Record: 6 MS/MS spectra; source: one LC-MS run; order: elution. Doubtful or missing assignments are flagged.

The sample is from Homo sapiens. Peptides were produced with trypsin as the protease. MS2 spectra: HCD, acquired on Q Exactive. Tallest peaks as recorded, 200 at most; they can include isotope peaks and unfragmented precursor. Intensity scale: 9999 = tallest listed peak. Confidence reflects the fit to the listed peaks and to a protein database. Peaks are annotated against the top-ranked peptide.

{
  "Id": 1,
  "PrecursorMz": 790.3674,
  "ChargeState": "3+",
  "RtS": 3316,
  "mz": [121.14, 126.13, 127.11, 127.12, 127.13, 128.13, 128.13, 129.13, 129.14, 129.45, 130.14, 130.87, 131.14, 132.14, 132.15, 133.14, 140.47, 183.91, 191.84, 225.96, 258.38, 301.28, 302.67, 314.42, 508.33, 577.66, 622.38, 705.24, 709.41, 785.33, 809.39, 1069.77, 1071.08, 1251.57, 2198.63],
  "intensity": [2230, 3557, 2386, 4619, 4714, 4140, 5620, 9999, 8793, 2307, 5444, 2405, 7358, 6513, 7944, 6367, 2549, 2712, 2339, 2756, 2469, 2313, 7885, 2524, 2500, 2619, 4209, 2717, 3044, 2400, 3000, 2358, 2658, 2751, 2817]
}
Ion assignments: 508.33 (y2 +GK[TMTpro]) | 622.38 (y4 +GG) | 709.41 (y5 +S) | 809.39 (b5) | 126.13 (tag reporter) | 127.12 (tag reporter) | 127.13 (tag reporter) | 128.13 (tag reporter) | 128.13 (tag reporter) | 129.13 (tag reporter) | 129.14 (tag reporter) | 130.14 (tag reporter) | 131.14 (tag reporter) | 132.14 (tag reporter) | 132.15 (tag reporter) | 133.14 (tag reporter)
Interpretation: [TMTpro]-SQSSDTEQQS[Phospho]PTSGGGK[TMTpro] (moderate, 75%); else [TMTpro]-SQSSDT[Phospho]EQQSPTSGGGK[TMTpro] (very low, 5%); else [TMTpro]-SQSSDTEQQSPT[Phospho]SGGGK[TMTpro] (very low, 5%); else another sequence or form (very low, 15%)
The doubt is over which residue is modified.
Precursor neutral mass: 2368.080 Da

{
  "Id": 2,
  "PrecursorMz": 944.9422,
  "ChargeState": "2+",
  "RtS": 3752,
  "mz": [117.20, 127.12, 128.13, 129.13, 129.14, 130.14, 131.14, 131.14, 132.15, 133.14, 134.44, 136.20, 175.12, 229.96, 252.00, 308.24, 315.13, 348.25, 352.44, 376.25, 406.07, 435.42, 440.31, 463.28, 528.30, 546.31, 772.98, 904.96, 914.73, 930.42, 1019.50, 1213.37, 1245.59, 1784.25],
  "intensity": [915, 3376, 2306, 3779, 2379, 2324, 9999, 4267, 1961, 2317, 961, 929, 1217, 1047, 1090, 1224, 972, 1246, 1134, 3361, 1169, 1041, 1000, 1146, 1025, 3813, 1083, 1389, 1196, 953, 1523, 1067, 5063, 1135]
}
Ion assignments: 175.12 (y1 +R) | 1019.50 (y9) | 1245.59 (y11 +PE) | 376.25 (b1 +[TMTpro]-A) | 463.28 (b2 +S) | 546.31 (b3-98) | 348.25 (a1) | 127.12 (tag reporter) | 128.13 (tag reporter) | 129.13 (tag reporter) | 129.14 (tag reporter) | 130.14 (tag reporter) | 131.14 (tag reporter) | 131.14 (tag reporter) | 132.15 (tag reporter) | 133.14 (tag reporter)
Interpretation: [TMTpro]-AST[Phospho]PEVQSEQSSVR (high, 90%)
PTMs: a TMTpro tag on the N-terminus and phosphorylation on T3
Error: -10.7 ppm
Precursor neutral mass: 1887.870 Da

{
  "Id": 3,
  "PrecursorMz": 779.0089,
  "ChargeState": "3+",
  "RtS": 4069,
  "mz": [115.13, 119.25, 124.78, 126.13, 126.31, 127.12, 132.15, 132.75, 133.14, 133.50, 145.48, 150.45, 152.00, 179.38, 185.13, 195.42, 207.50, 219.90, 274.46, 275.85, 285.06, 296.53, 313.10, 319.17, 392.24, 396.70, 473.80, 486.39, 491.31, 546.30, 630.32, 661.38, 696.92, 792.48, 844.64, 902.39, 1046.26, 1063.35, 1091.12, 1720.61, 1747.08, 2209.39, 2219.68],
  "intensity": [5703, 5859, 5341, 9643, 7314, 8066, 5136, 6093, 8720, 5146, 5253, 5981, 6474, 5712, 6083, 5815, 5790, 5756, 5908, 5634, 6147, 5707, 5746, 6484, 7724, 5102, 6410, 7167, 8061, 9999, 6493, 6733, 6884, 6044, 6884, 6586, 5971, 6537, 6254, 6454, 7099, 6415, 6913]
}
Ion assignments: 319.17 (y3 +GSR) | 546.30 (y6 +GAV) | 392.24 (b1 +[TMTpro]-S) | 491.31 (b2 +V) | 902.39 (y10-18) | 661.38 (b4-98) | 126.13 (tag reporter) | 127.12 (tag reporter) | 132.15 (tag reporter) | 133.14 (tag reporter)
Interpretation: [TMTpro]-SVST[Phospho]PSEAGSQDSGDGAVGSR (low, 55%); else [TMTpro]-SVS[Phospho]TPSEAGSQDSGDGAVGSR (very low, 20%); else [TMTpro]-SVSTPSEAGSQDS[Phospho]GDGAVGSR (very low, 10%); else another sequence or form (very low, 15%)
The doubt is over which residue is modified.
Precursor neutral mass: 2334.005 Da

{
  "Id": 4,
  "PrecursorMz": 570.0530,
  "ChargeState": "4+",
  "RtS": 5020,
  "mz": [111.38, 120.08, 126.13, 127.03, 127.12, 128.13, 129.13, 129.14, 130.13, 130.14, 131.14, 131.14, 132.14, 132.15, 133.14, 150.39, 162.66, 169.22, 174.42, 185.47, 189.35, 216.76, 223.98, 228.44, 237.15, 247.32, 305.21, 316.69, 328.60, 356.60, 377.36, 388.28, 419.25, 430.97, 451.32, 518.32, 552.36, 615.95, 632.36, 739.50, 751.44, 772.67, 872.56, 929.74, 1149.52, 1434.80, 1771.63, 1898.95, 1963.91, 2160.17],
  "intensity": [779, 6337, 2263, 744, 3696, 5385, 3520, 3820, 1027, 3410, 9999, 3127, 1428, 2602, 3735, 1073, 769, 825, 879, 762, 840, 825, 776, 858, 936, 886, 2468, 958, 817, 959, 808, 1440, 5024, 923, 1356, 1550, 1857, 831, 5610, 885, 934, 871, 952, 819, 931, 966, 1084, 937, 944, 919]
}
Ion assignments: 451.32 (y1 +K[TMTpro]) | 552.36 (y2 +T) | 419.25 (b1 +[TMTpro]-N) | 518.32 (b2 +V) | 632.36 (b3 +N) | 120.08 (imm F) | 305.21 (cleaved tag) | 126.13 (tag reporter) | 127.12 (tag reporter) | 128.13 (tag reporter) | 129.13 (tag reporter) | 129.14 (tag reporter) | 130.13 (tag reporter) | 130.14 (tag reporter) | 131.14 (tag reporter) | 131.14 (tag reporter) | 132.14 (tag reporter) | 132.15 (tag reporter) | 133.14 (tag reporter)
Interpretation: [TMTpro]-NVNFAM[Oxidation]K[TMTpro]S[Phospho]ETK[TMTpro] (high, 95%)
PTMs: a TMTpro tag on the N-terminus, oxidation on M6, a TMTpro tag on K7, phosphorylation on S8 and a TMTpro tag on K11
Error: -10.0 ppm
Precursor neutral mass: 2276.183 Da

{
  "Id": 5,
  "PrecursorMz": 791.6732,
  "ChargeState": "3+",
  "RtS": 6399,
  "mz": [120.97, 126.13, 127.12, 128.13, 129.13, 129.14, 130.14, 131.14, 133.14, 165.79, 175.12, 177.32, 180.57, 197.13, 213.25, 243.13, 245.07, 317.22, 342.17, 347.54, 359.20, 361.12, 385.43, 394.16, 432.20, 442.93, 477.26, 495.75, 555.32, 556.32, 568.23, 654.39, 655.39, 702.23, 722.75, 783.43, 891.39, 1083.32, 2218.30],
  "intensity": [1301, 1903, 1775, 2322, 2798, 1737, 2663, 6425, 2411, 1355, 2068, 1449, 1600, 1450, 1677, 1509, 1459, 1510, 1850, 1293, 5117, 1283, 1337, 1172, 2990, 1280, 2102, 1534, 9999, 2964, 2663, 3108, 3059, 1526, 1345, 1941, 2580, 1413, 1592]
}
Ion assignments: 175.12 (y1 +R) | 359.20 (y3 +PS) | 555.32 (y5 +PV) | 654.39 (y6 +V) | 783.43 (y7 +E) | 477.26 (b2 +[TMTpro]-GD) | 342.17 (y3-17) | 891.39 (b6-98) | 197.13 (internal VP) | 243.13 (internal LE) | 245.07 (internal ED) | 126.13 (tag reporter) | 127.12 (tag reporter) | 128.13 (tag reporter) | 129.13 (tag reporter) | 129.14 (tag reporter) | 130.14 (tag reporter) | 131.14 (tag reporter) | 133.14 (tag reporter) | 556.32 (y5 M+1)
Interpretation: [TMTpro]-GDS[Phospho]ESEEDEDLEVPVPSR (low, 45%); else [TMTpro]-GDSES[Phospho]EEDEDLEVPVPSR (low, 45%)
The doubt is over which residue is modified.
Precursor neutral mass: 2371.998 Da

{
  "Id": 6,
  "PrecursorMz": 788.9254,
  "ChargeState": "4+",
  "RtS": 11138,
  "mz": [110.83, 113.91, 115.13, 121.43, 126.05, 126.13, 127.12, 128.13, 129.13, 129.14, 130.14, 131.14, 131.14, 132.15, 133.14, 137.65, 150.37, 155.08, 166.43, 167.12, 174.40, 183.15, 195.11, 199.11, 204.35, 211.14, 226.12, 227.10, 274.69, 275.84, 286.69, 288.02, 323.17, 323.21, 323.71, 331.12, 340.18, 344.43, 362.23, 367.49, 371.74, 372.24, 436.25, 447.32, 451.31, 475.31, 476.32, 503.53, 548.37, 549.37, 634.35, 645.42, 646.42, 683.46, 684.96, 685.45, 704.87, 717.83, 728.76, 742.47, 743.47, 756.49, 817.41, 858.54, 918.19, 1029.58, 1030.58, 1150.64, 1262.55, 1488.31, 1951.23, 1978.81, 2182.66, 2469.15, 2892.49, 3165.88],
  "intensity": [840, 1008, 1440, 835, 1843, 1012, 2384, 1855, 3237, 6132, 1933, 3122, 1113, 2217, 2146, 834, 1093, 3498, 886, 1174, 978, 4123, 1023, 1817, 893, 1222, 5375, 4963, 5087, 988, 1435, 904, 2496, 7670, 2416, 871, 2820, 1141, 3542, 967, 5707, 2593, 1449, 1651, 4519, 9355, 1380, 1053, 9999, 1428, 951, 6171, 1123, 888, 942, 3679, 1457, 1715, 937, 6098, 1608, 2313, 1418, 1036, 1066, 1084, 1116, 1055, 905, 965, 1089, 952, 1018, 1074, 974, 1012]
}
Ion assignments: 451.31 (y1 +K[TMTpro]) | 548.37 (y2 +P) | 274.69 (y2^2+) | 645.42 (y3 +P) | 323.21 (y3^2+) | 742.47 (y4 +P) | 371.74 (y4^2+) | 362.23 (b1 +[TMTpro]-G) | 475.31 (b2 +I) | 685.45 (b4 +PL) | 756.49 (b5 +A) | 1029.58 (b8 +TGD) | 447.32 (a2) | 155.08 (internal PG) | 167.12 (internal PP-28) | 183.15 (internal IP-28) | 195.11 (internal PP) | 199.11 (internal PE-28) | 211.14 (internal IP) | 226.12 (internal PGA) | 227.10 (internal PE) | 323.17 (internal PGAP) | 340.18 (internal PEL) | 436.25 (internal PGAPL) | 126.13 (tag reporter) | 127.12 (tag reporter) | 128.13 (tag reporter) | 129.13 (tag reporter) | 129.14 (tag reporter) | 130.14 (tag reporter) | 131.14 (tag reporter) | 131.14 (tag reporter) | 132.15 (tag reporter) | 133.14 (tag reporter) | 323.71 (y3^2+ M+1) | 372.24 (y4^2+ M+1) | 476.32 (b2 M+1) | 549.37 (y2 M+1) | 646.42 (y3 M+1) | 743.47 (y4 M+1) | 1030.58 (b8 M+1)
Interpretation: [TMTpro]-GIPLATGDTS[Phospho]PEPELLPGAPLPPPK[TMTpro] (moderate, 65%); else [TMTpro]-GIPLATGDT[Phospho]SPEPELLPGAPLPPPK[TMTpro] (very low, 15%); else [TMTpro]-GIPLAT[Phospho]GDTSPEPELLPGAPLPPPK[TMTpro] (very low, 5%)
The doubt is over which residue is modified.
Precursor neutral mass: 3151.672 Da